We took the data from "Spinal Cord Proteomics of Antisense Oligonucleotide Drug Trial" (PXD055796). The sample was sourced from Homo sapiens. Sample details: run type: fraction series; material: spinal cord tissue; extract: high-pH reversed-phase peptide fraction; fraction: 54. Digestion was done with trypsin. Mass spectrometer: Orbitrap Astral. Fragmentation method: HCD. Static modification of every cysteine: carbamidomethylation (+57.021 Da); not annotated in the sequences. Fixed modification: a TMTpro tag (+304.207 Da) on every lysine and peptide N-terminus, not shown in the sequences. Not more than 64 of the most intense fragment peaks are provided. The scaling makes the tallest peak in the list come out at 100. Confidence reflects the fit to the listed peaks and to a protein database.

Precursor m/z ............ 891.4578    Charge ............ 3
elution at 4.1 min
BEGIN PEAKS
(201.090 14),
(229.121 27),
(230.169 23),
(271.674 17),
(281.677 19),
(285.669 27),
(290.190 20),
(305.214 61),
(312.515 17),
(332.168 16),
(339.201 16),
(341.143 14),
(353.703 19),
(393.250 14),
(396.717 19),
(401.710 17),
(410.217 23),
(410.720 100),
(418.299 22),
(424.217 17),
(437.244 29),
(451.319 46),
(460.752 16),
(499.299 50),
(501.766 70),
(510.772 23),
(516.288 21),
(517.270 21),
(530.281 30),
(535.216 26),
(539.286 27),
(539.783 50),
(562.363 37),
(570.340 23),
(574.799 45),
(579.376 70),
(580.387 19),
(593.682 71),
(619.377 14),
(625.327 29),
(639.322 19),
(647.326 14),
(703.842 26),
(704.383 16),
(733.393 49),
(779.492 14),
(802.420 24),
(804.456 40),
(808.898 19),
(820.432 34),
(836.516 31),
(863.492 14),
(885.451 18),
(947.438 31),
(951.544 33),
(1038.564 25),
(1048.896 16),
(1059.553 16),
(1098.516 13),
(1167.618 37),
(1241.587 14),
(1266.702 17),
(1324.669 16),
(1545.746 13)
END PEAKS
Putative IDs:
  GHAYSVTGAEEVESN[Deamidated]GSLQK (high)
Modified residues: deamidation on N15 | Elemental formula: C102[13C]14H184N26[15N]4O41 | Calculated monoisotopic mass: 2671.3586 Da | Intensity explained: 61% | Cleavages seen: 16 of 19 | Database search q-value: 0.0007 | Organism: Homo sapiens
Ion assignments: {"y2-NH3++": 281.677, "b3++": 285.669, "y2++": 290.190, "cleaved tag": 305.214, "b5-H2O++": 401.710, "b5++": 410.720, "y1": 451.319, "b2": 499.299, "b7-H2O++": 501.766, "b7++": 510.772, "b8-H2O++": 530.281, "b8++": 539.286, "y2-NH3": 562.363, "b3": 570.340, "b9++": 574.799, "y2": 579.376, "y9-NH3++": 625.327, "b10++": 639.322, "b11++": 703.842, "b4": 733.393, "y4": 779.492, "b5-H2O": 802.420, "b13-H2O++": 808.898, "b5": 820.432, "y5": 836.516, "precursor-H2O+++": 885.451, "b16++": 947.438, "y6": 951.544, "y7": 1038.564, "b8-H2O": 1059.553, "y8": 1167.618, "y9": 1266.702}